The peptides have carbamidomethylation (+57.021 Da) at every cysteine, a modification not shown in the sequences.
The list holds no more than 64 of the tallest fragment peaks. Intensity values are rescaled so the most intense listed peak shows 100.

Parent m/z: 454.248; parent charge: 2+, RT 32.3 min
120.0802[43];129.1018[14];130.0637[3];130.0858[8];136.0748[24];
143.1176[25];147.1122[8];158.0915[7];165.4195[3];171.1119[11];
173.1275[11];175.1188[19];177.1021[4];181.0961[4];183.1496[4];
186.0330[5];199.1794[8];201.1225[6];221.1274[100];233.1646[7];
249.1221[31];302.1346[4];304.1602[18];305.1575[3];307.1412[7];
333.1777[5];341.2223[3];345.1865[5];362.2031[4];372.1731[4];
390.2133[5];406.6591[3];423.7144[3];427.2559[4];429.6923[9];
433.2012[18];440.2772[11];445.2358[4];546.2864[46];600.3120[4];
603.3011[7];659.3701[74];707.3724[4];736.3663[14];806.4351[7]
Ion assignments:
mz,ion
175.12,y1
304.16,y2
433.20,y3
546.29,y4
659.37,y5
806.44,y6
249.12,b2
362.20,b3
158.09,y1-NH3
221.13,a2
445.24,precursor-H2O^2
372.17,internal-IEE
120.08,imm. F
Rank 1: TFIIEER, high, 99%
PTMs: none
Elemental formula: C41H66N10O13
Bond coverage: 6 of 6
Species: Caenorhabditis elegans
Neutral mass: 906.481 Da

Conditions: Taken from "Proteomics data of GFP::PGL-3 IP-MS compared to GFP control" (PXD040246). The sample is from Caenorhabditis elegans. Enzymatic digestion was performed using trypsin. Precursors were fragmented using HCD; instrument: Orbitrap Exploris 480.